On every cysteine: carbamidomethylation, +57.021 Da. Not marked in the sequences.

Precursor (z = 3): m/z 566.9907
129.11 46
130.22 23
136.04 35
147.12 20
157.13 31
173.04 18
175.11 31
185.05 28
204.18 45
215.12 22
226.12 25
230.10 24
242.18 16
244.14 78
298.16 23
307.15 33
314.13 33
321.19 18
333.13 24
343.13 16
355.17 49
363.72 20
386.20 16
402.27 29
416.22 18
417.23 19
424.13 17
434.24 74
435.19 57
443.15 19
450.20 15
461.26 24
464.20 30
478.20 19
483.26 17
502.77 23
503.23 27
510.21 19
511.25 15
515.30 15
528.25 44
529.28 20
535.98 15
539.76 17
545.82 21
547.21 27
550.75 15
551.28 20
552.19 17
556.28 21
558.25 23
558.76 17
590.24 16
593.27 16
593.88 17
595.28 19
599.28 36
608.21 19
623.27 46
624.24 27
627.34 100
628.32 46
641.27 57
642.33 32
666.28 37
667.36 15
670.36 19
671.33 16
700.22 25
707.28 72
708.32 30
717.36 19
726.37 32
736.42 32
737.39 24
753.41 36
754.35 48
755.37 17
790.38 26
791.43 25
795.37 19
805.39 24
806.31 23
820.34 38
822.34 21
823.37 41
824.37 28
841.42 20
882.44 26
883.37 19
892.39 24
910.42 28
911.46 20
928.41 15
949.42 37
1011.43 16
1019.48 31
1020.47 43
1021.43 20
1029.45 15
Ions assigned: {"y1-H2O+": 129.11, "y1+": 147.12, "y2+": 244.14, "b5++": 321.19, "b4-H2O+": 510.21, "b8++": 515.30, "b4+": 528.25, "b4+ isotope": 529.28, "b9++": 550.75, "y5+": 599.28, "b5-H2O+": 623.27, "b5+": 641.27, "b5+ isotope": 642.33, "y6+": 670.36, "b6+": 754.35, "b6+ isotope": 755.37, "b7+": 882.44, "b8-H2O+": 1011.43, "b8+": 1029.45}
Rank 1: KRNEILQM(ox)ALLEPK
Confidence: very high
PTMs: oxidation on M8
Precursor error: +0.3 ppm
Share of listed intensity explained: 21%
Protein match: FeS assembly ATPase SufC (Tery_4356, Q10WM6)
Position in protein: 171-184
Taxon: Trichodesmium erythraeum

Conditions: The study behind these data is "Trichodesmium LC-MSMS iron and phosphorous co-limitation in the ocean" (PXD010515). The sample was prepared from Trichodesmium erythraeum IMS101. Conditions of this sample: strain: IMS101. Proteins were digested with trypsin. The mass spectrometer used for acquisition was Orbitrap Fusion. Fragments were measured at unit resolution, so match them within 0.5 m/z.